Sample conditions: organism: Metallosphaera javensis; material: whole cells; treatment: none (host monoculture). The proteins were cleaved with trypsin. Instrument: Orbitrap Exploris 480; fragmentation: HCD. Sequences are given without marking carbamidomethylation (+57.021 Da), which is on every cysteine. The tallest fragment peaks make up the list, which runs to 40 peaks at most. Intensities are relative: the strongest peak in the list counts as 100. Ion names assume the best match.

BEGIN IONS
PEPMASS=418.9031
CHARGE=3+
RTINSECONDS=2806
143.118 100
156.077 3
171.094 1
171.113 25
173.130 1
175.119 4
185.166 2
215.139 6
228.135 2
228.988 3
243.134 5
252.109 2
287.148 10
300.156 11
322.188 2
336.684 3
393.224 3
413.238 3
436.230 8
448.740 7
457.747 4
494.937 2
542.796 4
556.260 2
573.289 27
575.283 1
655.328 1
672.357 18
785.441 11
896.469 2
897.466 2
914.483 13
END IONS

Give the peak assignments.
y1 +R 175.119 | y2 +F 322.188 | y3 +N 436.230 | y4 +H 573.289 | y4^2 287.148 | y5 +V 672.357 | y5^2 336.684 | y6 +L 785.441 | y6^2 393.224 | y7 +E 914.483 | y7^2 457.747 | y9^2 +GI 542.796 | b2 +GL 171.113 | b3 +G 228.135 | y4-NH3 556.260 | y5-NH3 655.328 | y7-H2O 896.469 | y7-NH3 897.466 | y7-H2O^2 448.740 | a2 143.118 | internal-IE-CO 215.139 | internal-IE 243.134 | internal-HN 252.109 | internal-GIE 300.156 | internal-LGIE 413.238

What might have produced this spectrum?
GLGIELVHNFR
Posterior probability: 0.99

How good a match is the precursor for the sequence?
Compared with the calculated m/z (418.9033), the error amounts to -0.5 ppm.